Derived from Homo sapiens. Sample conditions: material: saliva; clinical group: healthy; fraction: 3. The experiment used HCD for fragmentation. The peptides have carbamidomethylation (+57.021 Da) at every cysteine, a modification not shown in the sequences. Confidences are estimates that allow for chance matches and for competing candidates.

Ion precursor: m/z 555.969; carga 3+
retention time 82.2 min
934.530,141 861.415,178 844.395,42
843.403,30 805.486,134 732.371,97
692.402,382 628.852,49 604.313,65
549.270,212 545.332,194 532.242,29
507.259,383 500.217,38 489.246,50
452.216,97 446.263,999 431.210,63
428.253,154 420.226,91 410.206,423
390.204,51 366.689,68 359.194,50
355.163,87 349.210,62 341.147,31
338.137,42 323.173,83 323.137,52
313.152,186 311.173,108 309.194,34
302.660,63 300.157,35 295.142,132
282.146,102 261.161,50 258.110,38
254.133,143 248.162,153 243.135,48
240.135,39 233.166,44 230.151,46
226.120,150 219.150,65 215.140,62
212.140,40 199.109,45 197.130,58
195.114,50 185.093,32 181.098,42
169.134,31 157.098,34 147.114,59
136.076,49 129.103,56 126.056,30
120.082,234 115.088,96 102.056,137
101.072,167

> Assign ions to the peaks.
147.114 y1
248.162 y2
349.210 y3
446.263 y4
545.332 y5
692.402 y6
805.486 y7
934.530 y8
628.852 y11²⁺
185.093 b2
313.152 b3
410.206 b4
507.259 b5
604.313 b6
732.371 b7
861.415 b8
129.103 y1-H2O
230.151 y2-H2O
428.253 y4-H2O
295.142 b3-H2O
489.246 b5-H2O
843.403 b8-H2O
844.395 b8-NH3
157.098 a2
169.134 int. VP-CO
181.098 int. PT-H2O
195.114 int. PP
197.130 int. VP
199.109 int. PT
215.140 int. EI-CO
226.120 int. QP
233.166 int. IF-CO
243.135 int. EI
258.110 int. QE
261.161 int. IF
282.146 int. PTT-H2O
300.157 int. PTT
323.173 int. QPP
355.163 int. PQE
390.204 int. EIF
420.226 int. QPPP
452.216 int. PPQE
549.270 int. PPPQE
101.072 imm Q
102.056 imm E
120.082 imm F

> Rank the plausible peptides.
PSQPPPQEIFVPTTK
ID confidence: very strong

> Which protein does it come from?
Small proline-rich protein 3 (SPRR3, Q9UBC9), residues 24 to 38.

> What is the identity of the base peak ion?
m/z: 446.263 | Ion: y4 | Description: the last 4 residues (PTTK), charge 1+